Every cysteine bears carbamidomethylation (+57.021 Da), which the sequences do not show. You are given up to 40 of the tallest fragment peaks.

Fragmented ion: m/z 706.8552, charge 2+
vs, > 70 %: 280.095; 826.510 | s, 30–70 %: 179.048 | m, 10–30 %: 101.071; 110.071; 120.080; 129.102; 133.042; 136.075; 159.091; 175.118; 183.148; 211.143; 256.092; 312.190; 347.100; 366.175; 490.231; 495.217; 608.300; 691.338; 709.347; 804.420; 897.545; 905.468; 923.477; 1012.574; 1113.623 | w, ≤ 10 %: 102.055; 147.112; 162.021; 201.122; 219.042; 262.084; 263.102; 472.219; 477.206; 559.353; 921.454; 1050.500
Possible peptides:
* EVHELTITPITC - 0.99
Mods: only the fixed ones; Precursor error: -4.2 ppm; Share of listed intensity explained: 56%; Cleavages seen: 7 of 11; Source protein: Actin-related protein 2/3 complex subunit (LOC116291185, A0A6P8HNC4); Termini: one end was not made by the enzyme; Order not fixed by the main ion series: E1-H3, I7-T8, P9-I10
Fragment matches: 102.055 [a1+], 110.071 [Imm-H], 133.042 [Imm-C(cam)], 179.048 [y1+], 183.148 [internal PI-CO], 201.122 [a2+], 211.143 [internal PI], 262.084 [y2-H2O+], 280.095 [y2+], 312.190 [internal ITP], 366.175 [b3+], 472.219 [y4-H2O+], 477.206 [b4-H2O+], 490.231 [y4+], 495.217 [b4+], 608.300 [b5+], 691.338 [b6-H2O+], 709.347 [b6+], 804.420 [b7-H2O+], 905.468 [b8-H2O+], 923.477 [b8+]

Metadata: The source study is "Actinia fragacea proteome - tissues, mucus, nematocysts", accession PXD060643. The sample was obtained from Actinia fragacea. enzyme=trypsin. These are HCD spectra acquired on Q Exactive HF.